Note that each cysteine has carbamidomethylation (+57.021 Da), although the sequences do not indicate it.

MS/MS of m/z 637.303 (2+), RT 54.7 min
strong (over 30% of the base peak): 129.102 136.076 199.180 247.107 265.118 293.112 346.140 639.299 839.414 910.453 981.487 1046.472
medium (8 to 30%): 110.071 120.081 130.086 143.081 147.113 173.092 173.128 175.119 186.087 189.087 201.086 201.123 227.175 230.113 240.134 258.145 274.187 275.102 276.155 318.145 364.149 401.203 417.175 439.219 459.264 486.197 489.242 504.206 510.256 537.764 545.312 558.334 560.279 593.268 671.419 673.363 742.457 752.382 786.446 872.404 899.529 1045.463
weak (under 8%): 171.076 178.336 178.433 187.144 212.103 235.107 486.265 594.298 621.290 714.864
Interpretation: EYAASIEAYEK [near certain]
Modifications: none; Molecular formula: C57H84N12O21; Calculated monoisotopic mass: 1272.5874 Da; Intensity explained: 58%; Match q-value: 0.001; Protein match: Molecular co-chaperone STI1 (A0A0F7SZ19); Position in protein: 87-97; Taxon: Phaffia rhodozyma; Observed mass: 1272.591 Da; Order not fixed by the main ion series: E1-Y2
Interpreted peaks:
129.102,y1-H2O
130.086,y1-NH3
136.076,imm. Y
143.081,internal AA
147.113,y1
173.092,internal EA-CO
173.128,internal SI-CO
201.086,internal EA
201.123,internal SI
212.103,internal AAS-H2O
230.113,internal AAS
235.107,internal YA
258.145,y2-H2O
265.118,a2
275.102,b2-H2O
276.155,y2
293.112,b2
346.140,b3-H2O
364.149,b3
401.203,internal ASIE
417.175,b4-H2O
439.219,y3
504.206,b5-H2O
510.256,y4
621.290,y5-H2O
639.299,y5
752.382,y6
839.414,y7
910.453,y8
981.487,y9

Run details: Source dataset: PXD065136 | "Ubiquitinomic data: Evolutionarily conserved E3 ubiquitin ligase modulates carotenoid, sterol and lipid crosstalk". Sample organism: Phaffia rhodozyma. Sample details: strain: CBS 6938; material: cells; time: 12 h culture; extract: K-ε-GG ubiquitin remnant peptide enrichment. The sample was digested using trypsin. Instrument: Q Exactive HF-X; fragmentation: HCD.